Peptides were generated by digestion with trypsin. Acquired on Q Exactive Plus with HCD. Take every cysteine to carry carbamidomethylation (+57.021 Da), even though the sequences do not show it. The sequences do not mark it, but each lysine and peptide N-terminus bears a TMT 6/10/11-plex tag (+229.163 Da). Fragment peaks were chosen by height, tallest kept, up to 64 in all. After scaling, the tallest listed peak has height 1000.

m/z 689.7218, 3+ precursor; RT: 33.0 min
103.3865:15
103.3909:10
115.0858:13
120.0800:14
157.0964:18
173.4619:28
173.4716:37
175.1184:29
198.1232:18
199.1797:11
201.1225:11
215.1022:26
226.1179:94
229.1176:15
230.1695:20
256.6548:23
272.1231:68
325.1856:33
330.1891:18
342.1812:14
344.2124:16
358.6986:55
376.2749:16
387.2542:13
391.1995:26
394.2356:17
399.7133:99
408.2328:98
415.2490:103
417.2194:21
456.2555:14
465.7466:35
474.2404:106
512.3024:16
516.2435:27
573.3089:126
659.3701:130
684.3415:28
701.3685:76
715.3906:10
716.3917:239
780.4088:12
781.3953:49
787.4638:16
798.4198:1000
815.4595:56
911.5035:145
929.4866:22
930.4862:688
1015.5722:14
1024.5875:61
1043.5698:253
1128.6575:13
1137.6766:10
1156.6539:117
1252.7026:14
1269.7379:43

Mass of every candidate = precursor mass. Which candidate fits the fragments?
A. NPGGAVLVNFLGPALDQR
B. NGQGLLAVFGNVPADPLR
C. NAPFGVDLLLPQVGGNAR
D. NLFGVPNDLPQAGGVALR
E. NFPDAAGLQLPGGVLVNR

The peptide is NAPFGVDLLLPQVGGNAR (C). A count of matched b and y ions gives 2 for A, 2 for B, 22 for C, 2 for D and 2 for E.

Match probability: 99%
Matched peaks: {"y1": 175.1184, "y4": 417.2194, "y5": 474.2404, "y6": 573.3089, "y7": 701.3685, "y8": 798.4198, "y8++": 399.7133, "y9": 911.5035, "y9++": 456.2555, "y10": 1024.5875, "y11": 1137.6766, "y12": 1252.7026, "b1": 344.2124, "b2": 415.2490, "b3": 512.3024, "b4": 659.3701, "b5": 716.3917, "b6": 815.4595, "b7": 930.4862, "b8": 1043.5698, "b9": 1156.6539, "b10": 1269.7379, "y7-NH3": 684.3415, "y8-NH3": 781.3953, "y8-NH3++": 391.1995, "a2": 387.2542, "a6": 787.4638, "a8": 1015.5722, "a9": 1128.6575, "int(GV)": 157.0964, "int(PQ-CO)": 198.1232, "int(DL-CO)": 201.1225, "int(VD)": 215.1022, "int(PQ)": 226.1179, "int(DL)": 229.1176, "int(GVD)": 272.1231, "int(PQV)": 325.1856, "int(PFGVD)": 516.2435, "imm F": 120.0800, "intact tag": 230.1695}